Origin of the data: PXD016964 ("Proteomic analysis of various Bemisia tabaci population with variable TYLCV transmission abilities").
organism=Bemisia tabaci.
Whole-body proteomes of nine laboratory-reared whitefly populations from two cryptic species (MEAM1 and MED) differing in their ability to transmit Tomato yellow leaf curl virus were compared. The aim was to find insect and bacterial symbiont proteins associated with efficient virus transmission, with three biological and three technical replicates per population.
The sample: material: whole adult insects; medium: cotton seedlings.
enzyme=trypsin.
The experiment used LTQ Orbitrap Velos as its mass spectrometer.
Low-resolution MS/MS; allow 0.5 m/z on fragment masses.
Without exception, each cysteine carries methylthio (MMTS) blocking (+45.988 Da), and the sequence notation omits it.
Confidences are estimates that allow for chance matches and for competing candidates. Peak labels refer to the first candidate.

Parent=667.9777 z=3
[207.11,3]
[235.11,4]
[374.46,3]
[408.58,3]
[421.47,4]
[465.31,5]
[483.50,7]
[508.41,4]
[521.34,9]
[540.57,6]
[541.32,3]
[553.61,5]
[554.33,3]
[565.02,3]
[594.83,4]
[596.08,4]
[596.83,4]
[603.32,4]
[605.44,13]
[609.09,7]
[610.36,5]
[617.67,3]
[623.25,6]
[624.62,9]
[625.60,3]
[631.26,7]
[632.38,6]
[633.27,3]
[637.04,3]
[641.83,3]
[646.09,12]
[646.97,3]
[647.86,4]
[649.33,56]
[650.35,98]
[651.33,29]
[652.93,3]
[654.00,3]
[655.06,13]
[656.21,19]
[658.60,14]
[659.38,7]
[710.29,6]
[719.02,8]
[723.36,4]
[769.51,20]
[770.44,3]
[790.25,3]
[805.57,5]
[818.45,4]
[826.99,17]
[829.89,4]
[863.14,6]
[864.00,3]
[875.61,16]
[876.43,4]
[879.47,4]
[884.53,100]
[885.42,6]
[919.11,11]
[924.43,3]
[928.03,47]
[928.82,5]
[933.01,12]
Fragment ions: 207.11 (a2) | 235.11 (b2) | 465.31 (b4) | 483.50 (y8(2+)) | 508.41 (y4) | 605.44 (y10(2+)) | 646.09 (y11-H2O(2+)) | 655.06 (y11(2+)) | 719.02 (y12(2+)) | 723.36 (y6) | 769.51 (y13(2+)) | 826.99 (y14(2+)) | 875.61 (y15-H2O(2+)) | 884.53 (y15(2+)) | 919.11 (y16-H2O(2+)) | 928.03 (y16(2+))
Candidate: FSDDTQVEDNKNTSFVR
Chance of being right: 99%
Theoretical neutral mass: 2000.9076 Da
Mass error: +1.9 ppm
Protein: PDZ domain-containing protein (BEMITA_LOCUS12272, A0A9P0CA70)
Protein's organism: Bemisia tabaci
Precursor neutral mass: 2000.911 Da